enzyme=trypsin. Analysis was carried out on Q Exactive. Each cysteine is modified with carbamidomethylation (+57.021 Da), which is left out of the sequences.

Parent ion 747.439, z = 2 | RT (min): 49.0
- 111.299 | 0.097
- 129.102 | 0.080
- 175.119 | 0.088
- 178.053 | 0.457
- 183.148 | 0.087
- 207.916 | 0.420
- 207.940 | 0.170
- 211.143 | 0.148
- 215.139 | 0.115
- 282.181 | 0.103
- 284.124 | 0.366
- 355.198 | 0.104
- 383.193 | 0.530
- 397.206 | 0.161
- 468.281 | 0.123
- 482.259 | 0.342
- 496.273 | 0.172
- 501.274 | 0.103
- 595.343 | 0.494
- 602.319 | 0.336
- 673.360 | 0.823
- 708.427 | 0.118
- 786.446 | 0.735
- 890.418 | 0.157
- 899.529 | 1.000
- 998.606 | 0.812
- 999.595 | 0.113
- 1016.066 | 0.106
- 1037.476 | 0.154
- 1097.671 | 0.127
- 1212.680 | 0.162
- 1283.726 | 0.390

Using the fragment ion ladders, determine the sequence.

Neutral precursor mass: 1492.863 Da, from m/z 747.439 at charge 2+.

With water plus a proton (19.018) as the starting point, the y ladder from the C-terminus reads:
y1 175.119: +156.101 = R
y 501.274: +326.155 = a stretch of undetermined residues
y 602.319: +101.045 = T
y 673.360: +71.041 = A
y 786.446: +113.086 = L/I
y 899.529: +113.083 = L/I
y 998.606: +99.077 = V
y 1097.671: +99.065 = V
y 1212.680: +115.009 = D
y 1283.726: +71.046 = A
Mass difference, last y ion to MH+: 210.14 = a gap, perhaps L/I + P

b series, N-terminal residue first, counted from a proton (1.007):
b2 211.143: +210.136 = a gap, perhaps L/I + P
b3 282.181: +71.038 = A
b4 397.206: +115.025 = D
b5 496.273: +99.067 = V
b6 595.343: +99.070 = V
b7 708.427: +113.084 = L/I

Sequence with mass gaps: (210.136 Da)ADVVLLAT(326.155 Da)R. Read L as L or I.

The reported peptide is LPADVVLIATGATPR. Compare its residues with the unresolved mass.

The gap of 210.136 is LP, calculated 210.137.
The gap of 326.155 is GATP, calculated 326.159.
Whole peptide: calculated 1492.861 Da, measured 1492.863.

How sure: very high, 99%
Ion assignments: 899.529 = y9, 673.360 = y7, 998.606 = y10, 786.446 = y8, 383.193 = internal-PADV, 595.343 = b6, 1283.726 = y13, 284.124 = internal-PAD, 482.259 = internal-PADVV, 602.319 = y6, 496.273 = b5, 1212.680 = y12, 397.206 = b4, 211.143 = b2, 1097.671 = y11, 468.281 = a5, 708.427 = b7, 501.274 = y5, 282.181 = b3, 175.119 = y1, 183.148 = a2